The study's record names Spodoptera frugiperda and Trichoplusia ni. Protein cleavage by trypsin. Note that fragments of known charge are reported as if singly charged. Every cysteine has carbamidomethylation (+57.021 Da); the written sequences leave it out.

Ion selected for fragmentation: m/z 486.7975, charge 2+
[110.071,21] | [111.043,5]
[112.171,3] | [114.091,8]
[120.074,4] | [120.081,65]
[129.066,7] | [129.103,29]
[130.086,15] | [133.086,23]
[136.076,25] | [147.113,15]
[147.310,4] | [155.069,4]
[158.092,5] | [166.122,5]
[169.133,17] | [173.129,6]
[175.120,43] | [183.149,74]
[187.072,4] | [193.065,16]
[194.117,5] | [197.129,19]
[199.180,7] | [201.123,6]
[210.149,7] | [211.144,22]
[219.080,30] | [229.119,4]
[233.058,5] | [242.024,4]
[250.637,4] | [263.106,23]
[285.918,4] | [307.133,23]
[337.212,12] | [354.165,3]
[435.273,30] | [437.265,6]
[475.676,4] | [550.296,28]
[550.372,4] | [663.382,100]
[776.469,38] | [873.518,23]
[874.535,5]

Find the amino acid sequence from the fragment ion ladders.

Since the precursor at m/z 486.7975 has charge 2+, its neutral mass is 971.580 Da.

The y series goes from the C-terminus, and its starting value is water plus a proton (19.018):
y1 175.120: +156.102 = R
y3 435.273: +260.153 = a gap that fits F + L/I (order open)
y4 550.296: +115.023 = D
y5 663.382: +113.086 = L/I
y6 776.469: +113.087 = L/I
y7 873.518: +97.049 = P
Remainder from the last y ion to MH+: 99.07 = V

Partial sequence: VPLLD<260.153>R. Each L may be isoleucine.

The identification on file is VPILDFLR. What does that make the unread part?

- FL: calculated 260.152, observed 260.153
Whole peptide: calculated 971.580 Da, measured 971.580.

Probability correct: 0.99
Fragment ions:
663.38 → y5
183.15 → PI-CO internal
120.08 → imm. F
175.12 → y1
776.47 → y6
435.27 → y3
550.30 → y4
873.52 → y7
211.14 → PI internal
197.13 → b2
169.13 → a2
437.27 → y7²⁺
201.12 → LD-CO internal
158.09 → y1-NH3
229.12 → LD internal